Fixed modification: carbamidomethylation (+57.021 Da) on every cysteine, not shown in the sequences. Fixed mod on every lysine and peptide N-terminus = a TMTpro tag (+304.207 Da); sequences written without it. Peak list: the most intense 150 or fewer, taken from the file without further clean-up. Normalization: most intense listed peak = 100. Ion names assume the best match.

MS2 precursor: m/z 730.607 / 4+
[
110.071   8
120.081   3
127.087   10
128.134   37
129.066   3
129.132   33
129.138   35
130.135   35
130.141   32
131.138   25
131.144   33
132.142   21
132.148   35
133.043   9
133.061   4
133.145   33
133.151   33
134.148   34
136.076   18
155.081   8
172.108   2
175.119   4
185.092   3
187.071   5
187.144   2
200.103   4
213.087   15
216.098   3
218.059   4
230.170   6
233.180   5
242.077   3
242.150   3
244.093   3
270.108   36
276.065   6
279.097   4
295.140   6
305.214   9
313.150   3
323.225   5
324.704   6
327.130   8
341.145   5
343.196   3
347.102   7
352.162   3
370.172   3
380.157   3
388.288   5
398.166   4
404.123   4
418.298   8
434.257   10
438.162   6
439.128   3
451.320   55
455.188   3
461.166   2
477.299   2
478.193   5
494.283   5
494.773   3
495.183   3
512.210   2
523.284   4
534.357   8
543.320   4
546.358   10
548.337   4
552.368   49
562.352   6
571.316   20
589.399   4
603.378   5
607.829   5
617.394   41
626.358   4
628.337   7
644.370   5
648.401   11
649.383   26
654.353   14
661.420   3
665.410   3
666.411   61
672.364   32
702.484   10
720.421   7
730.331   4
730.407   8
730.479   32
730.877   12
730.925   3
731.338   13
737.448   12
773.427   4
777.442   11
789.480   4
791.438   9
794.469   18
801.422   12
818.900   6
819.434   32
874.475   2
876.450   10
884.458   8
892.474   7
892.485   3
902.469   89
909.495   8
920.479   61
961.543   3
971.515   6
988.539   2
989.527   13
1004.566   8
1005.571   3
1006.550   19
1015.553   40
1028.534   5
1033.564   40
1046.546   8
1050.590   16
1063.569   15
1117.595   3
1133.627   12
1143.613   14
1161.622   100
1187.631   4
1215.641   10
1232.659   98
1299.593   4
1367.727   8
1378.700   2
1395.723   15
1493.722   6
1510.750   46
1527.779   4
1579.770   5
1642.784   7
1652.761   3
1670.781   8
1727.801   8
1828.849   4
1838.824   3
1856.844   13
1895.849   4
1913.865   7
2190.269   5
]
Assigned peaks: {"1161.622": "b7", "1232.659": "b8", "902.469": "b5-18", "920.479": "b5", "666.411": "y3", "451.320": "y1", "552.368": "y2", "1510.750": "b10", "1015.553": "b6-18", "1033.564": "b6", "128.134": "reporter ion", "270.108": "int(GPD)", "129.138": "reporter ion", "132.148": "reporter ion", "130.135": "reporter ion", "134.148": "reporter ion", "129.132": "reporter ion", "133.145": "reporter ion", "131.144": "reporter ion", "133.151": "reporter ion", "130.141": "reporter ion", "672.364": "b3", "819.434": "b4", "649.383": "y3-17", "131.138": "reporter ion", "132.142": "reporter ion", "571.316": "b2", "1006.550": "y7", "794.469": "y5", "136.076": "immonium Y", "1395.723": "b9", "1063.569": "y8", "213.087": "int(PD)", "654.353": "b3-18", "1143.613": "b7-18", "989.527": "y7-17", "1856.844": "b13", "801.422": "b4-18", "1133.627": "a7", "737.448": "y4", "777.442": "y5-17", "648.401": "y3-18", "434.257": "b1", "1215.641": "b8-17", "127.087": "int(GP-28)", "133.043": "immonium C(cam)", "791.438": "a4", "305.214": "intact tag", "1727.801": "b12", "1670.781": "b11", "155.081": "int(GP)", "327.130": "int(GPDG)", "909.495": "y6", "110.071": "immonium H", "1367.727": "a9", "1046.546": "y8-17", "534.357": "y2-18", "892.474": "y6-17", "1913.865": "b14", "347.102": "int(CGE)", "720.421": "y4-17", "1642.784": "a11", "324.704": "y3-18(2+)", "276.065": "int(DC)", "1493.722": "b10-17", "187.071": "int(GE)", "341.145": "int(GEGP)", "607.829": "b8-18(2+)", "478.193": "int(QAYD)", "644.370": "a3", "1828.849": "a13", "543.320": "a2", "404.123": "int(CGEG)", "1895.849": "b14-18", "218.059": "int(CG)", "279.097": "int(YD)", "523.284": "y8-18(2+)", "200.103": "int(QA)", "494.773": "y7-18(2+)", "892.485": "a5", "120.081": "immonium F", "242.150": "int(IQ)", "216.098": "int(NT)", "244.093": "int(GEG)", "343.196": "int(TIQ)", "185.092": "int(PD-28)", "1005.571": "a6", "439.128": "int(YDC)", "1652.761": "b11-18", "129.066": "int(GA)", "1838.824": "b13-18", "455.188": "int(PDGAN)", "172.108": "int(QA-28)", "988.539": "y7-18", "1378.700": "b9-17"}
Interpretation: EHTFTIQAYDCGEGPDGANTK (prob. 99%)
PTMs: only the fixed ones
Elemental formula: C113[13C]14H193N29[15N]4O43S
Calculated mass: 2918.4002 Da
Protein match: Calsyntenin-3 (Clstn3, G3V7J1)
Residues: 104-124
Organism: Rattus norvegicus
Measured neutral mass: 2918.399 Da
Order taken from the database: none

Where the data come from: Species sampled: Rattus norvegicus. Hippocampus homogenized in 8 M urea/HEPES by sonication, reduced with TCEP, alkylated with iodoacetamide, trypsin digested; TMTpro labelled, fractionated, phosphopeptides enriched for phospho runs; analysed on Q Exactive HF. Recorded for this sample: material: hippocampus; time: aged (70 weeks old at start); tmt mix: ethanol gavage and water gavage rats; fraction: 18. Enzymatic digestion was performed using trypsin. Measurements were performed with Q Exactive HF as the instrument.